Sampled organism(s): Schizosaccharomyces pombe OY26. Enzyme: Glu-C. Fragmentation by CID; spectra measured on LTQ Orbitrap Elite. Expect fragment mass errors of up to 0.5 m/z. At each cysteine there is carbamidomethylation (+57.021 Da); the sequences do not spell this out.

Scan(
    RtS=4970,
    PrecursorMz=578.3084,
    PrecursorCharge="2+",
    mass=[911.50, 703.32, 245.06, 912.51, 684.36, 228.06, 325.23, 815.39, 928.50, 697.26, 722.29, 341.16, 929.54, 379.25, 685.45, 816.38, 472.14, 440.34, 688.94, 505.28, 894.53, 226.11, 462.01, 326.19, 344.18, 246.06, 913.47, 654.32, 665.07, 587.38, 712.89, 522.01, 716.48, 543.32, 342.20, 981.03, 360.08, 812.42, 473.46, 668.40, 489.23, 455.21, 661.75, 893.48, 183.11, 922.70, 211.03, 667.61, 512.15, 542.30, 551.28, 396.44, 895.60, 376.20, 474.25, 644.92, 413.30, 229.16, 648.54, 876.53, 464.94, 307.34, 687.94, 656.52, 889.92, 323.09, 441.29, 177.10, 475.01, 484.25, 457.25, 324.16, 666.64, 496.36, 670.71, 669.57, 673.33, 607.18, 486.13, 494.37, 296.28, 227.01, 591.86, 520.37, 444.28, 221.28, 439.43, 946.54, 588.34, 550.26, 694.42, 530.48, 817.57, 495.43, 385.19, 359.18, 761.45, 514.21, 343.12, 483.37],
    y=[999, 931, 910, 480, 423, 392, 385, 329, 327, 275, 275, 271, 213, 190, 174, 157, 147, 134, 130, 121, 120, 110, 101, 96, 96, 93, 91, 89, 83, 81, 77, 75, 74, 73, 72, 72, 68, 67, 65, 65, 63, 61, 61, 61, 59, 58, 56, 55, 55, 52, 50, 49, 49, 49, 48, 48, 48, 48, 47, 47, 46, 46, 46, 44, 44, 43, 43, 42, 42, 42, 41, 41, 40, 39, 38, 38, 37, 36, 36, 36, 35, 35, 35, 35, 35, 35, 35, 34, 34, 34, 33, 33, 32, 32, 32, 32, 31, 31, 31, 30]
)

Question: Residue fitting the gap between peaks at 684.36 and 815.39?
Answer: Subtraction gives 131.03, which matches the residue mass of methionine (M) (131.04).

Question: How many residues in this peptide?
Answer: 10 amino acid residues.

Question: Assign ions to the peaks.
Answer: 245.06 y_2 +PE; 344.18 y_3 +V; 684.36 y_6 +DPK; 815.39 y_7 +M; 928.50 y_8 +L; 228.06 b_2 +LN; 341.16 b_3 +L; 587.38 b_5 +MD; 812.42 b_7 +PK; 911.50 b_8 +V; 551.28 y_5-H2O; 211.03 b_2-NH3; 893.48 b_8-H2O; 894.53 b_8-NH3; 444.28 a_4; 472.14 y_4 or b_4; 588.34 b_5 isotope; 685.45 y_6 isotope; 816.38 y_7 isotope; 895.60 b_8-NH3 isotope; 912.51 b_8 isotope; 929.54 y_8 isotope

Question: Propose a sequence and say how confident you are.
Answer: LNLMDPKVPE
How sure: very high
Competing matches: none found

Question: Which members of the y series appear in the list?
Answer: y2, y3, y6, y7 and y8.